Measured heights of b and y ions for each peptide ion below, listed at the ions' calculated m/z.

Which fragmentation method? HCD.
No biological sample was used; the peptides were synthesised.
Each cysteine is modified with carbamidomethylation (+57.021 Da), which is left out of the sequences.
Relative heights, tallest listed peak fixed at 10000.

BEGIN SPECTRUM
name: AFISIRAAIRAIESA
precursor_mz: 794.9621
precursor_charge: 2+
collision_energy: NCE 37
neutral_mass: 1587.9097
# m/z, I(rel), Annotation
177.087, 1333, y2
219.113, 5000, b2
332.197, 1000, b3
419.229, 1333, b4
550.340, 1666, b10²⁺
585.851, 1333, y11²⁺
685.909, 1000, y13²⁺
688.414, 667, b6
706.922, 3000, b13²⁺
750.438, 667, b14²⁺
759.436, 10000, y7
830.473, 1666, y8
901.510, 2333, y9
943.572, 667, b9
END SPECTRUM

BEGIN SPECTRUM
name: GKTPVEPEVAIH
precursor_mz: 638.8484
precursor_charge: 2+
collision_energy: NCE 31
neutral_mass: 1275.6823
# m/z, I(rel), Annotation
156.077, 7002, y1
186.124, 8398, b2
269.161, 3000, y2
287.171, 5200, b3
340.198, 1000, y3
439.266, 800, y4
483.293, 500, b5
495.766, 4399, y9²⁺
546.290, 3301, y10²⁺
612.335, 800, b6
665.362, 6099, y6
709.388, 400, b7
794.404, 2300, y7
893.473, 1200, y8
937.499, 400, b9
990.525, 10000, y9
1008.536, 800, b10
1091.573, 2400, y10
1121.620, 1000, b11
END SPECTRUM

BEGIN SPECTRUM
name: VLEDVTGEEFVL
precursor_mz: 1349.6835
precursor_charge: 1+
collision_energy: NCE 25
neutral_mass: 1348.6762
# m/z, I(rel), Annotation
342.202, 200, b3
457.229, 1000, b4
507.281, 100, y4
556.298, 1500, b5
657.345, 1801, b6
693.345, 200, y6
714.367, 1300, b7
794.393, 1500, y7
843.409, 4299, b8
893.461, 300, y8
972.452, 7500, b9
1008.488, 200, y9
1119.520, 10000, b10
1137.531, 300, y10
1218.589, 6499, b11
END SPECTRUM

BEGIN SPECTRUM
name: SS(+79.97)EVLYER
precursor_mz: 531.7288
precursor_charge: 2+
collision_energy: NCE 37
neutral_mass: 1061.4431
# m/z, I(rel), Annotation
175.119, 5498, y1
304.162, 1300, y2
467.225, 5400, y3
580.309, 10000, y4
679.377, 4900, y5
808.420, 700, y6
END SPECTRUM

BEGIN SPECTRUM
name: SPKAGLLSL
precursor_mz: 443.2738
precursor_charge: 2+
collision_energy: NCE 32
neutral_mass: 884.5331
# m/z, I(rel), Annotation
132.102, 7798, y1
185.092, 600, b2
219.134, 10000, y2
313.187, 700, b3
332.218, 100, y3
334.211, 300, b7²⁺
377.727, 400, b8²⁺
384.224, 700, b4
399.758, 200, y8²⁺
441.246, 700, b5
554.330, 7002, b6
667.414, 5400, b7
701.456, 400, y7
754.446, 1400, b8
END SPECTRUM

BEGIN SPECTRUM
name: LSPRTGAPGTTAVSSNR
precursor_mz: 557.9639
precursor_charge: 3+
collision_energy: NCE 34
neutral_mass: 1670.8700
# m/z, I(rel), Annotation
175.119, 900, y1
201.123, 1600, b2
281.651, 300, y5²⁺
289.162, 300, y2
367.693, 100, y7²⁺
376.194, 1899, y3
390.722, 300, b8²⁺
419.233, 300, b9²⁺
454.277, 200, b4
463.226, 10000, y4
469.756, 300, b10²⁺
495.254, 700, y10²⁺
520.280, 300, b11²⁺
555.799, 100, b12²⁺
562.294, 9399, y5
612.346, 300, b6
633.331, 5898, y6
683.383, 5801, b7
687.858, 100, y14²⁺
692.365, 100, b15²⁺
734.379, 2900, y7
736.384, 4900, y15²⁺
749.386, 100, b16²⁺
779.900, 1100, y16²⁺
835.427, 500, y8
837.458, 2000, b9
892.448, 1100, y9
938.505, 1000, b10
989.501, 300, y10
1039.553, 300, b11
1110.590, 700, b12
END SPECTRUM

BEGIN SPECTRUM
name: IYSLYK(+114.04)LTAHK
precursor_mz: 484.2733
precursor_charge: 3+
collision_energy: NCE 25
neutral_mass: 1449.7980
# m/z, I(rel), Annotation
147.113, 300, y1
277.155, 1300, b2
284.172, 300, y2
355.209, 300, y3
364.187, 300, b3
406.243, 200, y6²⁺
456.257, 800, y4
487.775, 1700, y7²⁺
544.317, 1000, y8²⁺
569.341, 800, y5
587.833, 10000, y9²⁺
669.364, 5898, y10²⁺
811.478, 500, y6
974.542, 500, y7
END SPECTRUM

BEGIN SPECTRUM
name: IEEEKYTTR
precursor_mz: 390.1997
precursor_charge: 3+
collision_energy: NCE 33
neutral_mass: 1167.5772
# m/z, I(rel), Annotation
175.119, 2400, y1
243.134, 800, b2
276.167, 1700, y2
334.690, 1300, y5²⁺
372.177, 100, b3
377.214, 6602, y3
399.211, 400, y6²⁺
463.733, 300, y7²⁺
528.254, 900, y8²⁺
540.278, 10000, y4
668.373, 2800, y5
797.415, 1899, y6
926.458, 200, y7
END SPECTRUM

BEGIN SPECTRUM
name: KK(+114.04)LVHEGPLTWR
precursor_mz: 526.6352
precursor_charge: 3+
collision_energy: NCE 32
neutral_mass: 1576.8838
# m/z, I(rel), Annotation
175.119, 1899, y1
336.695, 1400, y5²⁺
360.729, 3999, b5²⁺
361.198, 500, y2
371.240, 500, b2
425.251, 2400, b6²⁺
453.761, 2000, b7²⁺
462.246, 2300, y3
484.324, 600, b3
498.257, 2500, y8²⁺
502.288, 700, b8²⁺
547.791, 200, y9²⁺
558.830, 400, b9²⁺
575.330, 1600, y4
583.393, 3301, b4
604.333, 600, y10²⁺
672.383, 4600, y5
720.452, 1300, b5
725.402, 1899, y11²⁺
729.404, 10000, y6
858.447, 6001, y7
906.516, 400, b7
995.506, 700, y8
1094.574, 200, y9
END SPECTRUM

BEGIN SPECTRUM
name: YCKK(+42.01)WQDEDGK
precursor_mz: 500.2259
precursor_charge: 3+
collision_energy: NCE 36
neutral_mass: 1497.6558
# m/z, I(rel), Annotation
147.113, 3301, y1
204.134, 10000, y2
311.655, 100, b4²⁺
319.161, 3301, y3
324.101, 1700, b2
404.694, 200, b5²⁺
448.204, 2300, y4
452.196, 200, b3
526.237, 100, b7²⁺
563.231, 5400, y5
588.288, 1200, y9²⁺
622.302, 1500, b4
668.304, 1700, y10²⁺
691.289, 1600, y6
808.381, 200, b5
877.369, 3000, y7
1047.474, 2300, y8
END SPECTRUM